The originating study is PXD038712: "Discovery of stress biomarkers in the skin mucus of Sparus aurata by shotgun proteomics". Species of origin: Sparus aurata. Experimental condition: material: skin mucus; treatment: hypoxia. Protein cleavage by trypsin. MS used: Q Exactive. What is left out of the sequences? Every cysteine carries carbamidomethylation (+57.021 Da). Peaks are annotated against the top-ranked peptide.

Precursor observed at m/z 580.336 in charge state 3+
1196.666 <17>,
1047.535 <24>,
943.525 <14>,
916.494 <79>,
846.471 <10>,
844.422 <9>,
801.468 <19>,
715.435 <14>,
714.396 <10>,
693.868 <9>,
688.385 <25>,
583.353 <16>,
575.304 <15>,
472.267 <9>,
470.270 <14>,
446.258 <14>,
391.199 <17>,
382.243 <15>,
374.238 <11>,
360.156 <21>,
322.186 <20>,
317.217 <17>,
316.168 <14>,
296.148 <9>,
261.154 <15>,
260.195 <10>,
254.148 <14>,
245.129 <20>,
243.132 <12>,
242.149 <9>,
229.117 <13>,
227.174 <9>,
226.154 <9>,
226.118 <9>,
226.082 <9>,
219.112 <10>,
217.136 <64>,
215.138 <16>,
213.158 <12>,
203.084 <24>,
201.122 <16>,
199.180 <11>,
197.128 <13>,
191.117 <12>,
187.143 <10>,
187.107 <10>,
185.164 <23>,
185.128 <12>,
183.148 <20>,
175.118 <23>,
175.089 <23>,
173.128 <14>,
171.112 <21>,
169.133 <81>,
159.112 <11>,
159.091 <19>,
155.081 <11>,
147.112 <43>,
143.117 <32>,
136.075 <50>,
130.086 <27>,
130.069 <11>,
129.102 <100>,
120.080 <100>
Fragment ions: 147.112 [y_1+ +K], 261.154 [y_2+ +N], 374.238 [y_3+ +L], 715.435 [y_6+ +EIV], 846.471 [y_7+ +M], 943.525 [y_8+ +P], 472.267 [y_8++], 1196.666 [y_11+ +PGV], 203.084 [b_2+ +MA], 316.168 [b_3+ +I], 129.102 [y_1-H2O+], 130.086 [y_1-NH3+], 175.089 [a_2+]
Peptide: MAIVKPGVPMEIVLNK
Confidence: near certain, 99%
Matched intensity: 24%; Cleavages seen: 9 of 15; Protein match: Hypoxia up-regulated protein 1 (HYOU1, A0A671VD86); Residues: 40-55; Protein's organism: Sparus aurata; Neutral mass: 1737.986 Da